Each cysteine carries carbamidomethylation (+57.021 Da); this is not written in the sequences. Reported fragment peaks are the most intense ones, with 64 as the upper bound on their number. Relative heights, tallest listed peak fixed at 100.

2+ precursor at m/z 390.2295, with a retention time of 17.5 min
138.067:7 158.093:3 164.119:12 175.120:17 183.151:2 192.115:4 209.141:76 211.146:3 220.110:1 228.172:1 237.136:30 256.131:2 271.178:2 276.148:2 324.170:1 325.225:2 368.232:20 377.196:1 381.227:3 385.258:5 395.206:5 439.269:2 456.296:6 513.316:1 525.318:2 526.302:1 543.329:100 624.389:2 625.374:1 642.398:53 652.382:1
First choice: HVSAPLR - 99%
Formula: C34H58N12O9
Calculated monoisotopic mass: 778.4450 Da
Mass error: -0.7 ppm
Share of listed intensity explained: 91%
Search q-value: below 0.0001
Protein match: Kinesin-like protein KIF20B isoform X1 (LOC113499871, A0A7E5W7P1)
Residues: 210-216
Residues whose order the peaks leave open: P5-L6
Peak assignments: 543.329 [y5], 209.141 [a2], 642.398 [y6], 237.136 [b2], 368.232 [y3-NH3], 175.120 [y1], 456.296 [y4], 385.258 [y3], 395.206 [b4], 211.146 [int PL], 158.093 [y1-NH3], 381.227 [precursor-H2O^2], 624.389 [y6-H2O], 183.151 [int PL-CO], 525.318 [y5-H2O], 439.269 [y4-NH3], 271.178 [y2-NH3], 256.131 [int SAP], 324.170 [b3], 377.196 [b4-H2O], 625.374 [y6-NH3], 526.302 [y5-NH3]

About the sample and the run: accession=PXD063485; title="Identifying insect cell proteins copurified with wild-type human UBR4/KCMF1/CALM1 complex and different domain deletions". The sample comes from Trichoplusia ni. The sample: strain: High Five cells; material: purified recombinant human UBR4/KCMF1/CALM1 complex with copurified insect proteins; extract: HisTrap affinity and size-exclusion purification. The peptides come from proteins digested with trypsin. Setup: Orbitrap Exploris 480, HCD.